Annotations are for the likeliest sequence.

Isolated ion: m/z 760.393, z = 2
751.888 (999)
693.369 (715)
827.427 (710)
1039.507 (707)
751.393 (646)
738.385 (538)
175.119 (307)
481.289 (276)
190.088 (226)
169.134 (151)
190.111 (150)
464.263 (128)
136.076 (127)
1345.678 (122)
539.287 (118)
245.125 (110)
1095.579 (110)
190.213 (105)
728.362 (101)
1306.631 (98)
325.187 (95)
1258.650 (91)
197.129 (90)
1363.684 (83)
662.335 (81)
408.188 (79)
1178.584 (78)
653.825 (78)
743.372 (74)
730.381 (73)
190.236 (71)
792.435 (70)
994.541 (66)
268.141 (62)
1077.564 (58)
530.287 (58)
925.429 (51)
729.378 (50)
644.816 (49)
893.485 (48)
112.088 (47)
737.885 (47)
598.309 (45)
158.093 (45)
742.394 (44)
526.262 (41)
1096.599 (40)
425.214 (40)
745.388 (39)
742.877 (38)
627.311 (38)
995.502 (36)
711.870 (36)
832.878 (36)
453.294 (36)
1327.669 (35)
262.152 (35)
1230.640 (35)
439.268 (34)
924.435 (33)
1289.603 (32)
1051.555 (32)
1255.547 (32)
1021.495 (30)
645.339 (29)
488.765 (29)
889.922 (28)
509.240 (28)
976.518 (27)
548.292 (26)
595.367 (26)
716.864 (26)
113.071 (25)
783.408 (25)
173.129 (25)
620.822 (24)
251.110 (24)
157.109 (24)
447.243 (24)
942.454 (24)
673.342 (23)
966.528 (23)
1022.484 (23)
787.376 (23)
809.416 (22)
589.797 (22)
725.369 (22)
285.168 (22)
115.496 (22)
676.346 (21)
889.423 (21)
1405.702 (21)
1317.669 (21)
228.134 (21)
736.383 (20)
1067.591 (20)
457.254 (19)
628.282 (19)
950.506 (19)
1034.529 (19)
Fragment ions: y1 +R = 175.119; y2 +S = 262.152; y3 +Y = 425.214; y4 +T = 526.262; y5 +T = 627.311; y6 +T = 728.362; y7 +V = 827.427; y8 +D = 942.454; y9 +P = 1039.507; y10 2+ +R = 598.309; y11 2+ +Q = 662.335; y12 2+ +V = 711.870; b2 +PV = 197.129; b3 +Q = 325.187; b4 +R = 481.289; b6 +PD = 693.369; b7 +V = 792.435; b8 +T = 893.485; b8 2+ = 447.243; b9 +T = 994.541; b10 +T = 1095.579; b10 2+ = 548.292; b11 +Y = 1258.650; b12 +S = 1345.678; b12 2+ = 673.342; y1-H2O = 157.109; y1-NH3 = 158.093; y2-NH3 = 245.125; y3-NH3 = 408.188; y4-NH3 = 509.240; y7-H2O = 809.416; y8-H2O = 924.435; y8-NH3 = 925.429; y9-H2O = 1021.495; y9-NH3 = 1022.484; y10-NH3 = 1178.584; y10-NH3 2+ = 589.797; y11-NH3 = 1306.631; y11-NH3 2+ = 653.825; y12-NH3 = 1405.702; b4-NH3 = 464.263; b6-NH3 = 676.346; b9-H2O = 976.518; b9-H2O 2+ = 488.765; b10-H2O = 1077.564; b10-H2O 2+ = 539.287; b11-H2O 2+ = 620.822; b12-H2O = 1327.669; a2 = 169.134; a4 = 453.294; a10 = 1067.591; precursor-H2O 2+ = 751.393; precursor-NH3 2+ = 751.888; internal VQ = 228.134; internal QR = 285.168; Imm-R-NH3 = 112.088; Imm-Y = 136.076
Possible sequences:
1) PVQRPDVTTTYSR | 0.99
PTMs: none | Calculated mass: 1518.7791 Da | Share of listed intensity explained: 75% | Bond coverage: 12 of 12 | Protein: Sucrase-isomaltase, intestinal (si, A0AC58HWA7) | Residues: 785-797 | Residues the ladder does not order: none

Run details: The sample comes from Danio rerio. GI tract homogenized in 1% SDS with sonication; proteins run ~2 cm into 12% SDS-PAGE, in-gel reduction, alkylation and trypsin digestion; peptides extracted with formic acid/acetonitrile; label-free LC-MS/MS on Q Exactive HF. The sample: material: gastrointestinal tract. The proteins underwent trypsin digestion. Measured on Q Exactive HF (HCD).